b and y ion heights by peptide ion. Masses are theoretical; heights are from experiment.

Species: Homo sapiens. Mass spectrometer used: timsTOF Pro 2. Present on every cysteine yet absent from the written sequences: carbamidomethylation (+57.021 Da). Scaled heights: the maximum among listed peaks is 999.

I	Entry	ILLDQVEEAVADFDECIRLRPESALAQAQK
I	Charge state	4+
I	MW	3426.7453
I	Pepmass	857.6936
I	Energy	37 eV
| M/Z | I(rel) | Annotation |
| :-: | :-: | :-: |
| 227.175 | 999 | b(2) |
| 340.259 | 884 | b(3) |
| 455.286 | 633 | b(4) |
| 583.345 | 417 | b(5) |
| 682.413 | 654 | b(6) |
| 729.425 | 395 | y(7) |
| 811.456 | 560 | b(7) |
| 816.457 | 560 | y(8) |
| 870.981 | 395 | y(15) 2+ |
| 935.502 | 676 | y(16) 2+ |
| 940.499 | 604 | b(8) |
| 1011.536 | 582 | b(9) |
| 1042.553 | 575 | y(10) |
| 1066.549 | 151 | y(18) 2+ |
| 1110.604 | 560 | b(10) |
| 1115.557 | 597 | b(19) 2+ |
| 1159.582 | 539 | y(20) 2+ |
| 1209.116 | 467 | y(21) 2+ |
| 1373.677 | 568 | y(24) 2+ |
| 1442.231 | 704 | b(25) 2+ |
| 1487.240 | 381 | y(26) 2+ |
END

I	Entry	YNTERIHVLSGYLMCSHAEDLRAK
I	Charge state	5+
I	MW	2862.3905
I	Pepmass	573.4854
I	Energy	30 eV
| M/Z | I(rel) | Annotation |
| :-: | :-: | :-: |
| 244.171 | 707 | y(4) 2+ |
| 278.114 | 518 | b(2) |
| 374.251 | 333 | y(3) |
| 379.161 | 311 | b(3) |
| 457.728 | 640 | b(7) 2+ |
| 470.254 | 932 | y(8) 2+ |
| 487.335 | 477 | y(4) |
| 507.262 | 440 | b(8) 2+ |
| 513.770 | 396 | y(9) 2+ |
| 563.804 | 559 | b(9) 2+ |
| 593.785 | 537 | y(10) 2+ |
| 602.362 | 207 | y(5) |
| 607.320 | 999 | b(10) 2+ |
| 635.831 | 681 | b(11) 2+ |
| 659.306 | 359 | y(11) 2+ |
| 664.305 | 470 | b(5) |
| 715.848 | 511 | y(12) 2+ |
| 717.362 | 462 | b(12) 2+ |
| 731.405 | 307 | y(6) |
| 773.904 | 189 | b(13) 2+ |
| 777.389 | 407 | b(6) |
| 797.379 | 426 | y(13) 2+ |
| 802.442 | 370 | y(7) |
| 825.890 | 292 | y(14) 2+ |
| 839.424 | 459 | b(14) 2+ |
| 869.406 | 426 | y(15) 2+ |
| 914.448 | 200 | b(7) |
| 925.948 | 377 | y(16) 2+ |
| 939.501 | 37 | y(8) |
| 975.482 | 322 | y(17) 2+ |
| 1013.516 | 41 | b(8) |
| 1026.533 | 41 | y(9) |
| 1186.563 | 192 | y(10) |
| 1317.604 | 233 | y(11) |
| 1433.717 | 289 | b(12) |
END

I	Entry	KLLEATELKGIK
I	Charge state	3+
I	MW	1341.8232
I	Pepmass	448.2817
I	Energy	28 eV
| M/Z | I(rel) | Annotation |
| :-: | :-: | :-: |
| 260.197 | 445 | y(2) |
| 279.702 | 596 | y(5) 2+ |
| 317.218 | 641 | y(3) |
| 328.703 | 600 | b(6) 2+ |
| 394.747 | 742 | y(7) 2+ |
| 430.266 | 623 | y(8) 2+ |
| 445.313 | 518 | y(4) |
| 484.313 | 399 | b(4) |
| 494.787 | 408 | y(9) 2+ |
| 542.324 | 600 | b(10) 2+ |
| 551.329 | 486 | y(10) 2+ |
| 555.350 | 747 | b(5) |
| 558.397 | 848 | y(5) |
| 598.866 | 857 | b(11) 2+ |
| 607.871 | 170 | y(11) 2+ |
| 656.398 | 426 | b(6) |
| 687.440 | 325 | y(6) |
| 785.440 | 69 | b(7) |
| 788.488 | 394 | y(7) |
| 859.525 | 316 | y(8) |
| 898.524 | 390 | b(8) |
| 988.567 | 999 | y(9) |
| 1083.641 | 46 | b(10) |
| 1101.651 | 403 | y(10) |
END

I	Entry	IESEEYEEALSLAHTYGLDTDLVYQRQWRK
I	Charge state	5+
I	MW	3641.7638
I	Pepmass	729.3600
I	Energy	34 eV
| M/Z | I(rel) | Annotation |
| :-: | :-: | :-: |
| 243.134 | 256 | b(2) |
| 459.209 | 371 | b(4) |
| 532.791 | 135 | y(7) 2+ |
| 582.325 | 698 | y(8) 2+ |
| 588.251 | 455 | b(5) |
| 638.867 | 608 | y(9) 2+ |
| 696.381 | 999 | y(10) 2+ |
| 746.905 | 628 | y(11) 2+ |
| 751.314 | 493 | b(6) |
| 804.418 | 634 | y(12) 2+ |
| 880.357 | 147 | b(7) |
| 933.426 | 551 | b(16) 2+ |
| 971.003 | 800 | y(15) 2+ |
| 1009.400 | 525 | b(8) |
| 1021.526 | 768 | y(16) 2+ |
| 1080.437 | 864 | b(9) |
| 1090.056 | 589 | y(17) 2+ |
| 1225.632 | 602 | y(20) 2+ |
| 1607.829 | 64 | y(12) |
END

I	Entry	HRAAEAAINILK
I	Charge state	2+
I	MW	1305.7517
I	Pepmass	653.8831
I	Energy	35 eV
| M/Z | I(rel) | Annotation |
| :-: | :-: | :-: |
| 260.197 | 596 | y(2) |
| 294.167 | 620 | b(2) |
| 373.281 | 301 | y(3) |
| 436.242 | 343 | b(4) |
| 487.324 | 367 | y(4) |
| 600.408 | 999 | y(5) |
| 636.321 | 175 | b(6) |
| 707.358 | 578 | b(7) |
| 820.442 | 686 | b(8) |
| 934.485 | 403 | b(9) |
| 1047.569 | 488 | b(10) |
| 1160.653 | 253 | b(11) |
END

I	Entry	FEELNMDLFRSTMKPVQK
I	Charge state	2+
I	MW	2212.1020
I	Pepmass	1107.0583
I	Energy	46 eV
| M/Z | I(rel) | Annotation |
| :-: | :-: | :-: |
| 471.293 | 999 | y(4) |
| 519.245 | 646 | b(4) |
| 730.428 | 226 | y(6) |
| 764.328 | 579 | b(6) |
| 918.508 | 573 | y(8) |
| 1074.609 | 706 | y(9) |
END

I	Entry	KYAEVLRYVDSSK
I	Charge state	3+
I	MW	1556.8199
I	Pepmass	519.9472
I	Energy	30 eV
| M/Z | I(rel) | Annotation |
| :-: | :-: | :-: |
| 321.177 | 338 | y(3) |
| 436.204 | 619 | y(4) |
| 484.264 | 388 | y(8) 2+ |
| 512.285 | 547 | b(8) 2+ |
| 598.320 | 361 | y(10) 2+ |
| 619.332 | 285 | b(10) 2+ |
| 633.838 | 327 | y(11) 2+ |
| 662.848 | 441 | b(11) 2+ |
| 706.364 | 505 | b(12) 2+ |
| 715.370 | 999 | y(12) 2+ |
| 854.437 | 357 | y(7) |
| 967.521 | 399 | y(8) |
| 1066.589 | 103 | y(9) |
| 1266.669 | 163 | y(11) |
END

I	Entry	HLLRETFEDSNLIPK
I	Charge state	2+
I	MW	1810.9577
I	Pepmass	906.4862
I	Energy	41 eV
| M/Z | I(rel) | Annotation |
| :-: | :-: | :-: |
| 244.166 | 642 | y(2) |
| 649.378 | 856 | b(5) |
| 671.409 | 589 | y(6) |
| 750.426 | 580 | b(6) |
| 786.436 | 999 | y(7) |
| 1141.564 | 401 | b(9) |
| 1228.596 | 803 | b(10) |
| 1455.723 | 446 | b(12) |
| 1568.807 | 473 | b(13) |
END

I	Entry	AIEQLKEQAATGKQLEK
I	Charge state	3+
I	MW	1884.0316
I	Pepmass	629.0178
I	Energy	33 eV
| M/Z | I(rel) | Annotation |
| :-: | :-: | :-: |
| 314.171 | 318 | b(3) |
| 402.235 | 891 | y(7) 2+ |
| 437.753 | 656 | y(8) 2+ |
| 442.230 | 379 | b(4) |
| 470.759 | 553 | b(8) 2+ |
| 473.272 | 599 | y(9) 2+ |
| 506.277 | 784 | b(9) 2+ |
| 517.298 | 369 | y(4) |
| 555.314 | 907 | b(5) |
| 620.830 | 522 | b(12) 2+ |
| 645.393 | 307 | y(5) |
| 665.870 | 471 | y(12) 2+ |
| 702.414 | 379 | y(6) |
| 722.412 | 610 | y(13) 2+ |
| 786.441 | 425 | y(14) 2+ |
| 803.462 | 369 | y(7) |
| 805.449 | 302 | b(15) 2+ |
| 812.451 | 476 | b(7) |
| 850.963 | 999 | y(15) 2+ |
| 874.499 | 379 | y(8) |
| 940.510 | 384 | b(8) |
| 945.536 | 425 | y(9) |
| 1011.547 | 343 | b(9) |
| 1082.584 | 528 | b(10) |
END